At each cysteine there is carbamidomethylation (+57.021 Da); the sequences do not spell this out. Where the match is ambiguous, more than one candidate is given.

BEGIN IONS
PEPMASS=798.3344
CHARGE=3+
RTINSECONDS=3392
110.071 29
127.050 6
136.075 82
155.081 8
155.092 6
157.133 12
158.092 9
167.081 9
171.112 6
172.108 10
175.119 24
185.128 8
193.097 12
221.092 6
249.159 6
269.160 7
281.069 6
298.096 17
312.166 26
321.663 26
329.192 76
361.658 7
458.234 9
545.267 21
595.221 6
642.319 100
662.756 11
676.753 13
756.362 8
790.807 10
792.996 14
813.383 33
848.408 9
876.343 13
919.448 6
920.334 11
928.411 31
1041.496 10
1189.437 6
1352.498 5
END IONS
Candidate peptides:
1. IGYECHCPN(+0.98)GYLDGNPSEPGR (0.95)
Modifications: deamidation on N9
Mass error: -1.5 ppm
Intensity explained: 84%
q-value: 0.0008
Protein match: EGF-like domain containing protein (Bma-mup-4, A0A4E9F8X6)
Residues: 1600-1620
Precursor neutral mass: 2391.981 Da
Assignments:
ion	m/z
imm H	110.071
imm Y	136.075
PG internal	155.081
y1-NH3	158.092
b2	171.112
y1	175.119
GY-CO internal	193.097
GY internal	221.092
CH internal	298.096
y3-NH3	312.166
y6 2+	321.663
y3	329.192
y4	458.234
y5	545.267
b10 2+	595.221
y6	642.319
b11 2+	676.753
y7	756.362
b13 2+	790.807
y8	813.383
b15 2+	876.343
b7	920.334
y9	928.411
y10	1041.496
b10	1189.437
b11	1352.498

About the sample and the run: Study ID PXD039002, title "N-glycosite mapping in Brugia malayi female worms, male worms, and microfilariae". Organism(s): Brugia malayi. Recorded for this sample: material: microfilariae; time: microfilariae; treatment: PNGase F deglycosylation in 18O water; extract: total tryptic peptides (no enrichment). Protease used: trypsin. Instrument: Q Exactive (fragmentation by HCD).